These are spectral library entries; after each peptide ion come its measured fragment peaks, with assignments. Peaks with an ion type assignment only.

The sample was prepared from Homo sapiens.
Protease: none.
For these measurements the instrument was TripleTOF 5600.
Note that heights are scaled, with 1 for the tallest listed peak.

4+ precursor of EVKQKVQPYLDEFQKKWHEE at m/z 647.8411
- 1294.666 1.00 parent++
- 1748.843 0.67 y13
- 136.076 0.58 imm. Y
- 643.331 0.58 parent-H2O++++
- 120.080 0.43 imm. F
- 643.573 0.32 parent-NH3++++
- 1488.738 0.32 y11
- 1651.788 0.32 y12
- 339.201 0.31 b3-H2O
- 201.119 0.30 a2
- 728.333 0.27 y5
- 414.162 0.27 y3
- 110.073 0.24 imm. H
- 856.440 0.23 y6
- 467.255 0.20 b4-H2O
- 356.235 0.18 internal-VKQ
- 2214.085 0.18 y17-H2O
- 1131.591 0.16 y8
- 595.356 0.13 b5-H2O
- 600.242 0.13 y4
- 823.481 0.13 b7-NH3
- 484.287 0.13 internal-QKVQ
- 618.275 0.12 internal-PYLDE
- 822.496 0.12 b7-H2O
- 489.239 0.11 internal-PYLD
- 1212.619 0.11 b19-NH3++
- 984.514 0.11 y7
- 277.111 0.10 y2
- 551.258 0.10 y12+++
Probability correct: 0.99

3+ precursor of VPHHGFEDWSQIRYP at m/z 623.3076
- 1867.875 1.00 parent
- 676.375 0.87 y5
- 763.410 0.79 y6
- 548.319 0.68 y4
- 159.090 0.58 imm. W
- 435.234 0.52 y3
- 919.405 0.38 b8
- 1105.485 0.32 b9
- 136.074 0.27 imm. Y
- 120.081 0.24 imm. F
- 1192.506 0.24 b10
- 275.126 0.23 internal-HH
- 235.116 0.22 internal-PH
- 949.483 0.21 y7
- 1077.498 0.20 a9
- 659.347 0.17 y5-NH3
- 460.209 0.16 b8++
- 110.072 0.15 imm. H
- 1589.771 0.14 b13
- 279.136 0.12 y2
- 116.067 0.12 y1
- 451.214 0.12 b8-H2O++
- 804.388 0.12 b7
- 1302.562 0.12 b11-H2O
- 705.310 0.12 internal-PHHGFE
- 675.362 0.11 b6
- 471.195 0.11 internal-HGFE
- 1768.862 0.10 y14
- 1751.801 0.10 y14-NH3
- 553.238 0.10 b9++
- 1064.529 0.09 y8
- 334.185 0.09 b3
- 471.239 0.08 b4
- 216.101 0.08 internal-SQ
- 901.411 0.08 b8-H2O
- 717.347 0.08 b12++
- 660.790 0.07 b11++
- 316.173 0.07 b3-H2O
- 1397.640 0.06 y11
- 767.858 0.06 y12++
- 746.370 0.06 y6-NH3
Probability correct: 0.99

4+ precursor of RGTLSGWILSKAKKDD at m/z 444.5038
- 1017.601 1.00 y9
- 904.517 0.95 y8
- 1347.728 0.74 y12
- 572.317 0.65 b6
- 428.263 0.57 b4
- 791.430 0.54 y7
- 315.178 0.49 b3
- 758.399 0.39 b7
- 400.266 0.36 a4
- 159.092 0.30 imm. W
- 515.296 0.28 b5
- 244.108 0.20 internal-GW
- 730.398 0.18 a7
- 287.181 0.18 a3
- 576.301 0.17 y5
- 497.284 0.16 b5-H2O
- 704.399 0.14 y6
- 544.322 0.14 a6
- 554.305 0.13 b6-H2O
- 377.166 0.12 y3
- 505.263 0.11 y4
- 331.140 0.10 internal-SGW
- 216.132 0.08 internal-SK
- 216.113 0.07 internal-GW-CO
- 297.165 0.07 b3-H2O
- 886.507 0.07 y8-H2O
- 1330.718 0.07 y12-NH3
- 487.300 0.07 a5
- 740.385 0.06 b7-H2O
- 200.139 0.06 internal-KA
- 357.194 0.05 internal-GWI
- 415.265 0.05 internal-SKAK
- 999.576 0.05 y9-H2O
- 214.130 0.05 b2
- 401.897 0.05 y10+++
- 1329.714 0.04 y12-H2O
- 328.234 0.04 internal-KAK
- 227.174 0.04 internal-IL
- 249.071 0.03 y2
- 773.420 0.03 y7-H2O
- 300.170 0.03 internal-WI
- 257.196 0.03 internal-KK
- 470.275 0.03 internal-GWIL
- 871.480 0.03 b8
- 1186.665 0.02 y10-NH3
- 1242.685 0.02 y11-H2O
- 558.291 0.02 y5-H2O
- 843.477 0.02 a8
Probability correct: 0.99